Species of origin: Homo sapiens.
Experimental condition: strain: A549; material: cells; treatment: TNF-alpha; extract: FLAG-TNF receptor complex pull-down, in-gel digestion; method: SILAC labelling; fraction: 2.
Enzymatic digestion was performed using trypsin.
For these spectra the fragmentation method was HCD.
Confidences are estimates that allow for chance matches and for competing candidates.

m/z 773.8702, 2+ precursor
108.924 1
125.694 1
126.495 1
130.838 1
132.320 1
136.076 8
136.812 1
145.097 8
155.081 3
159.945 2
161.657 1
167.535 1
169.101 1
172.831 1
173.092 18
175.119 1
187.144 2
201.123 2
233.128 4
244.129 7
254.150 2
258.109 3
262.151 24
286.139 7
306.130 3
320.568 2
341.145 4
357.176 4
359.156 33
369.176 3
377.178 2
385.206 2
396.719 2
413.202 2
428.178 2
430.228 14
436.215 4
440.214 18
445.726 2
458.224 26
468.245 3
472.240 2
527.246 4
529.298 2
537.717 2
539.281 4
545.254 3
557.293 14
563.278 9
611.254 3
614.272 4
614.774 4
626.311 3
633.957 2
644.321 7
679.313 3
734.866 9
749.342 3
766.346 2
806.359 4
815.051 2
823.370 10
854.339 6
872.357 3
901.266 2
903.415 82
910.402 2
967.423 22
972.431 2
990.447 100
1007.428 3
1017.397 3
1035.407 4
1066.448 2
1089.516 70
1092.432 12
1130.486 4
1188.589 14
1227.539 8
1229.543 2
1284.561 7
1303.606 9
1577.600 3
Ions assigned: 175.119 -> y1+, 262.151 -> y2+, 377.178 -> y3+, 563.278 -> y5+, 749.342 -> y7+, 806.359 -> y8+, 903.415 -> y9+, 990.447 -> y10+, 1089.516 -> y11+, 1188.589 -> y12+, 1303.606 -> y13+, 173.092 -> b2+, 244.129 -> b3+, 359.156 -> b4+, 458.224 -> b5+, 557.293 -> b6+, 644.321 -> b7+, 972.431 -> y10-H2O+, 679.313 -> y14-NH3++, 155.081 -> b2-H2O+, 341.145 -> b4-H2O+, 440.214 -> b5-H2O+, 539.281 -> b6-H2O+, 626.311 -> b7-H2O+, 145.097 -> a2+, 430.228 -> a5+, 529.298 -> a6+, 258.109 -> internal AAD, 286.139 -> internal ADV, 357.176 -> internal AADV, 385.206 -> internal ADVV, 428.178 -> internal PGAN[+0.9840]S, 527.246 -> internal PGAN[+0.9840]SV
Interpretation: TAADVVSPGAN[+0.9840]SVDSR
Estimated confidence: 99%
Lower-ranked matches: none
Formula: C62H103N19O27
Calculated mass: 1545.7271 Da
Mass error: -0.8 ppm
Bonds covered: 12 of 15
Protein: OTU domain-containing protein 4 (OTUD4, Q01804)